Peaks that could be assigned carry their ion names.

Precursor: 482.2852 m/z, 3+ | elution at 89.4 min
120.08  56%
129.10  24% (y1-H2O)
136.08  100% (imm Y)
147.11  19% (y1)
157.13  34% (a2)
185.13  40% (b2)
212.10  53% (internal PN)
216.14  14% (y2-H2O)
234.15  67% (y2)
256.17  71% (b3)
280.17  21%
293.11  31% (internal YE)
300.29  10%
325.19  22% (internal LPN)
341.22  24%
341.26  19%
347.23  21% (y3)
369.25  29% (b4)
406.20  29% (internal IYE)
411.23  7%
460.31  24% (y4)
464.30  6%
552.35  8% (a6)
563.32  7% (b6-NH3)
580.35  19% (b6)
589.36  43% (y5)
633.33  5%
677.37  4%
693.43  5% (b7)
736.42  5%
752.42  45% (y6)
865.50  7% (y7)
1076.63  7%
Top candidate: LAALPNIYELISK (very strong)
Monoisotopic mass: 1443.8337 Da | Cleavages seen: 10 of 12 | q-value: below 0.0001 | Species: Mus musculus | Order not shown by the fragments: L1-A2, P5-N6

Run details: The sample was sourced from Mus musculus. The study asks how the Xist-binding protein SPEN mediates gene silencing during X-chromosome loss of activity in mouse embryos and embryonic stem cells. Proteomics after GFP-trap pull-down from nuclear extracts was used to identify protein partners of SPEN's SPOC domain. Conditions of this sample: material: nuclear extract; extract: GFP-trap immunoprecipitate. The sample was digested using trypsin. Setup: Q Exactive HF-X, HCD.